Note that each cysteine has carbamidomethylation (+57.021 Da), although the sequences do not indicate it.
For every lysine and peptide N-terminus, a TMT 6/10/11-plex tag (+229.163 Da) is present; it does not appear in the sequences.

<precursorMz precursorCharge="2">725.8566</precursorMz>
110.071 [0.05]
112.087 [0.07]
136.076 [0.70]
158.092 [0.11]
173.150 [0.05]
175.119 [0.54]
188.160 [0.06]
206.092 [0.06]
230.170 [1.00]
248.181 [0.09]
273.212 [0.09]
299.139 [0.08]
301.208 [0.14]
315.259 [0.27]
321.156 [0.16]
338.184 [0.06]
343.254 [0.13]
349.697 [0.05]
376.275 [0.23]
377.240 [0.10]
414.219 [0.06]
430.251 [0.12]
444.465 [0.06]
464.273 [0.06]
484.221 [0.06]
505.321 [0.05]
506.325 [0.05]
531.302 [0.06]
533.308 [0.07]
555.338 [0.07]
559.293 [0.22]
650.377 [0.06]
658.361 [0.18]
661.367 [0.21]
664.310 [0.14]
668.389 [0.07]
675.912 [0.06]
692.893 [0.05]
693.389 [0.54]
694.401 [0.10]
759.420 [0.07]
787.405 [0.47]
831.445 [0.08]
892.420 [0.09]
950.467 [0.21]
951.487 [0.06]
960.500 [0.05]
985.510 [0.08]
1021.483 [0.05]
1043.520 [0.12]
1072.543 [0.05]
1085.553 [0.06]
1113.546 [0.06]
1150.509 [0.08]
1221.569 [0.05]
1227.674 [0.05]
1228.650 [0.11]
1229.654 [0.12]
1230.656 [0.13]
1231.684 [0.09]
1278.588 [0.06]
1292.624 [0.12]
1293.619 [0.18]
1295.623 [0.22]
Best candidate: AEEVEYYYR (almost certain)
Calculated monoisotopic mass: 1449.6979 Da; Error: +0.5 ppm; Backbone bonds with an ion: 8 of 8; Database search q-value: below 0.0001
Explained peaks: tag ion at 230.170, immonium Y at 136.076, y1 at 175.119, b5 at 787.405, b3 at 559.293, b6 at 950.467, b4 at 658.361, y2-NH3 at 321.156, y4 at 664.310, b1 at 301.208, b2 at 430.251, y1-NH3 at 158.092, y6 at 892.420, a1 at 273.212, y8 at 1150.509, immonium R-NH3 at 112.087, a3 at 531.302, y2 at 338.184, y3-NH3 at 484.221

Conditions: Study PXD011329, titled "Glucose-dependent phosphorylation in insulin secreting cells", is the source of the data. organism=Rattus norvegicus. Recorded for this sample: strain: INS-1E; material: cell lysate; medium: Krebs-Ringer bicarbonate HEPES buffer; multiplexed conditions: high glucose 16.7 mM and low glucose 2.5 mM at 5, 30 and 60 min. Protease: trypsin. Instrument used: LTQ Orbitrap Elite.